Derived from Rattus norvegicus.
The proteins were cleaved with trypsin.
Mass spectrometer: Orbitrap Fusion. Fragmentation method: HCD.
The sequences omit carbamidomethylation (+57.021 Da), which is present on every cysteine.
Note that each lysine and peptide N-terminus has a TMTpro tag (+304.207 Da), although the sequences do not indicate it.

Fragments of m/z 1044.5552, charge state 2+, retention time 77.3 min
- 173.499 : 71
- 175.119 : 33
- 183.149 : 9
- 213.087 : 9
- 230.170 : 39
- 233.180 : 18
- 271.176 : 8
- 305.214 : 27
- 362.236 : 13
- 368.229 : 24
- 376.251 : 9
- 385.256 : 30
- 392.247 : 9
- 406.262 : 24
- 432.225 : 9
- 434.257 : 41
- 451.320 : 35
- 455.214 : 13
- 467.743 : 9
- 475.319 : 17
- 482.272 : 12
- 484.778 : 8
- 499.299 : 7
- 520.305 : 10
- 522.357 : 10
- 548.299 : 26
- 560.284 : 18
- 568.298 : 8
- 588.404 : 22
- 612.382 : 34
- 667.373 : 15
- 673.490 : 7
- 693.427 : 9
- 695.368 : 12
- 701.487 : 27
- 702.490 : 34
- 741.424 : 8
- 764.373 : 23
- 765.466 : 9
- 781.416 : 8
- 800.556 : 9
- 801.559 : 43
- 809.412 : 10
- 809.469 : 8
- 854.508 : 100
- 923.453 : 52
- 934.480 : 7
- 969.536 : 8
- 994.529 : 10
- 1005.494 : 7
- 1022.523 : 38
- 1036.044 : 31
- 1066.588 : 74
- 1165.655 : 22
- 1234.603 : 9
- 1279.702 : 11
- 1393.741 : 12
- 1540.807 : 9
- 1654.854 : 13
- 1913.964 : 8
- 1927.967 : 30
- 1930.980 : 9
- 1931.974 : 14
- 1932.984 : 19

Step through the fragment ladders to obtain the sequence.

Precursor m/z 1044.5552, charge 2+, neutral mass 2087.096 Da.

y series, read from the C-terminus, starting from water plus a proton (19.018):
y1 175.119: +156.101 = R
y3 385.256: +210.137 = possibly L/I + P
y4 499.299: +114.043 = N
y5 612.382: +113.083 = L/I
y6 741.424: +129.042 = E
y7 854.508: +113.084 = L/I
y8 969.536: +115.028 = D
y9 1066.588: +97.052 = P
y10 1165.655: +99.067 = V
y11 1279.702: +114.047 = N
y12 1393.741: +114.039 = N
y13 1540.807: +147.066 = F
y14 1654.854: +114.047 = N
Subtract the last y ion from the whole peptide (MH+): 433.25 = E with the terminal +304.21

Series: b; read from: N-terminus; start: a proton (1.007):
b1 434.257: +433.250 = E with the terminal +304.21
b2 548.299: +114.042 = N
b3 695.368: +147.069 = F
b4 809.412: +114.044 = N
b5 923.453: +114.041 = N
b6 1022.523: +99.070 = V
b8 1234.603: +212.080 = possibly D + P

These singly charged ions give only part of the sequence: ENFNNVPDLELN(210.137 Da)R. Read L as L or I.

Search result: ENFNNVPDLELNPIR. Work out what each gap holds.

The gap of 210.137 is PI, calculated 210.137.
Its calculated mass is 2087.097 Da, and the precursor gives 2087.096.

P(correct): 99%
Fragment ions: 175.12 -> y(1), 385.26 -> y(3), 499.30 -> y(4), 612.38 -> y(5), 741.42 -> y(6), 854.51 -> y(7), 969.54 -> y(8), 1066.59 -> y(9), 1165.66 -> y(10), 1279.70 -> y(11), 1393.74 -> y(12), 1540.81 -> y(13), 1654.85 -> y(14), 434.26 -> b(1), 548.30 -> b(2), 695.37 -> b(3), 809.41 -> b(4), 923.45 -> b(5), 1022.52 -> b(6), 1234.60 -> b(8), 271.18 -> y(2)-NH3, 368.23 -> y(3)-NH3, 482.27 -> y(4)-NH3, 1005.49 -> b(6)-NH3, 406.26 -> a(1), 520.31 -> a(2), 667.37 -> a(3), 781.42 -> a(4), 994.53 -> a(6), 1036.04 -> p-NH3^2, 213.09 -> internal PD, 455.21 -> internal PDLE, 568.30 -> internal PDLEL, 305.21 -> tag ion